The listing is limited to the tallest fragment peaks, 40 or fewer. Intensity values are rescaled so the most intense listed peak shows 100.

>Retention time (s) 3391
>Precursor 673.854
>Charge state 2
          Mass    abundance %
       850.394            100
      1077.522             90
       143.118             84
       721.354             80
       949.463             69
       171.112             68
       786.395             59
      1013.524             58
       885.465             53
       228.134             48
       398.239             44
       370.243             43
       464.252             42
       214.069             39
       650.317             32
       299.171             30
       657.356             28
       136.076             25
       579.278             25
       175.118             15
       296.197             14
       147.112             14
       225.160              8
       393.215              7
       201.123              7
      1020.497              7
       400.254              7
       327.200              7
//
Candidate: GLVGAVEAADAM[Oxidation]VK - almost certain
Formula: C57H99N15O20S | Calculated mass: 1345.6912 Da | Bonds covered: 11 of 13 | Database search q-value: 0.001 | Precursor neutral mass: 1345.693 Da | Stretches of unproven order: G1-L2, M12-V13
Matched peaks: y(1) = 147.112 | y(3) = 393.215 | y(4) = 464.252 | y(5) = 579.278 | y(6) = 650.317 | y(7) = 721.354 | y(8) = 850.394 | y(9) = 949.463 | y(10) = 1020.497 | y(11) = 1077.522 | b(2) = 171.112 | b(4) = 327.200 | b(5) = 398.239 | y(4)-CH4SO = 400.254 | y(7)-CH4SO = 657.356 | y(8)-CH4SO = 786.395 | y(9)-CH4SO = 885.465 | y(11)-CH4SO = 1013.524 | a(2) = 143.118 | a(5) = 370.243 | internal-VGA = 228.134

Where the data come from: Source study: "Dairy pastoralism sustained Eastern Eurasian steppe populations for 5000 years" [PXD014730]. Experimental condition: organism: Homo sapiens (ancient); material: dental calculus; extract: demineralized, SP3 protein extraction. The proteins were cleaved with trypsin. Analysis was carried out on Q Exactive.